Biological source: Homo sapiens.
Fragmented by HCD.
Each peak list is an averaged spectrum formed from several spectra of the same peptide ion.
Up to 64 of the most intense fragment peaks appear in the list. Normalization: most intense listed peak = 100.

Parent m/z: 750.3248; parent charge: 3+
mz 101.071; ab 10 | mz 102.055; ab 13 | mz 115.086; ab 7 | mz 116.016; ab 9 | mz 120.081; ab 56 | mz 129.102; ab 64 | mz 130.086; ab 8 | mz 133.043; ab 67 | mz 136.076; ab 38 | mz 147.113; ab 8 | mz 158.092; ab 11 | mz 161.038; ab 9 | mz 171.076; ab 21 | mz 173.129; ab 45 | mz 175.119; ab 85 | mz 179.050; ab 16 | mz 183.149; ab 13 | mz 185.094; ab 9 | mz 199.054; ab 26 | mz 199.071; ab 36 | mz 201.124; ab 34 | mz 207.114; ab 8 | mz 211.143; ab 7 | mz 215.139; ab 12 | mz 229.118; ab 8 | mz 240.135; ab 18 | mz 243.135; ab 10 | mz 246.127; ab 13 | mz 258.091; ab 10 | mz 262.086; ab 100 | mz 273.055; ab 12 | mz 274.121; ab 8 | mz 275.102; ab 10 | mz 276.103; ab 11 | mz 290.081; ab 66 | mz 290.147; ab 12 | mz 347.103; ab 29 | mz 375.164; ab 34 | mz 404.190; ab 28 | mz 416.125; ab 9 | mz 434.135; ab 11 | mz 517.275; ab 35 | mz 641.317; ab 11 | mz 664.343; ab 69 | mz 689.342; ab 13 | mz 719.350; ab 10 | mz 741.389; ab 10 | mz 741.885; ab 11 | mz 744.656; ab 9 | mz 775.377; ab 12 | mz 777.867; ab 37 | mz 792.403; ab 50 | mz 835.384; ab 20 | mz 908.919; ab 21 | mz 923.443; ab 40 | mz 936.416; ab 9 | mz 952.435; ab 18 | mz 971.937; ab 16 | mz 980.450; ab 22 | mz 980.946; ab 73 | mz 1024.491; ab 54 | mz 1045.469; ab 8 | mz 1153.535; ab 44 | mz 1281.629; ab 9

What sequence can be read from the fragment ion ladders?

Precursor (3+) at m/z 750.3248: neutral mass 2247.953 Da.

The y ions, taken from the C-terminus, build up from water plus a proton (19.018):
y1 175.119: +156.101 = R
y2 290.147: +115.028 = D
y3 404.190: +114.043 = N
y4 517.275: +113.085 = L/I
y5 664.343: +147.068 = F
y6 792.403: +128.060 = Q
y7 923.443: +131.040 = M
y8 1024.491: +101.048 = T
y9 1153.535: +129.044 = E
y10 1281.629: +128.094 = K
Remaining mass between the last y ion and MH+: 967.33 = a gap, left open

The b ions, taken from the N-terminus, build up from a proton (1.007):
b2 290.081: +289.074 = maybe C + W; order not shown
b3 347.103: +57.022 = G
b4 434.135: +87.032 = S

Joining the ladders at b 434.135 and y 1281.629: 534.20 = a gap, left open

Putting the steps together: [289.074]GS[534.20]KETMQFLNDR. This is not a full sequence. I and L are not distinguished.

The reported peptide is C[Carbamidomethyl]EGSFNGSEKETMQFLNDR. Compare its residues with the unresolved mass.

Gap 289.074 -> C[Carbamidomethyl]E (289.073)
Gap 534.20 -> FNGSE (534.207)
The peptide's calculated mass is 2247.952 Da.

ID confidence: secure
Fragment matches: Q immonium 101.071; E immonium 102.055; F immonium 120.081; a1 133.043; y1-NH3 158.092; y1 175.119; a2 262.086; b2 290.081; y2 290.147; b3 347.103; y3 404.190; b4-H2O 416.125; b4 434.135; y4 517.275; y10^2+ 641.317; y5 664.343; precursor-NH3^3+ 744.656; y6-NH3 775.377; y13^2+ 777.867; y6 792.403; y7 923.443; y8 1024.491; y9 1153.535; y10 1281.629